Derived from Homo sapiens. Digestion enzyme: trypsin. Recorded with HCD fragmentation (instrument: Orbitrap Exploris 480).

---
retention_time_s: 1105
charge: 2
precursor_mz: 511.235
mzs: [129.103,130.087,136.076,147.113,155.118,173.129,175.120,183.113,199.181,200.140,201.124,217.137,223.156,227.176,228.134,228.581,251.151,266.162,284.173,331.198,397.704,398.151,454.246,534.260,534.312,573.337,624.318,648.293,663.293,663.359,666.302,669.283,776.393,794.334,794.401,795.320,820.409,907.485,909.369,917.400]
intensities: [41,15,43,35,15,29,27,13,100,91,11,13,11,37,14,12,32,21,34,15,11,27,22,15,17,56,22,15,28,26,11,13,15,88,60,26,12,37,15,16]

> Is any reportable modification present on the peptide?
No, none.

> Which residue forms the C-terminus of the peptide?
Residue: arginine (R).

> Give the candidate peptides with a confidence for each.
NIMEETER
Probability: 98%

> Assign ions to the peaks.
| m/z | ion |
|---|---|
| 175.120 | y1 |
| 200.140 | a2 |
| 228.134 | b2 |
| 534.260 | y4 |
| 663.293 | y5 |
| 794.334 | y6 |
Probably co-isolated: ILMEHIHK [z=2] - y1 147.113, b2 227.176, y2 284.173, y4 534.312, b5 624.318, y5 663.359, y6 794.401, y7 907.485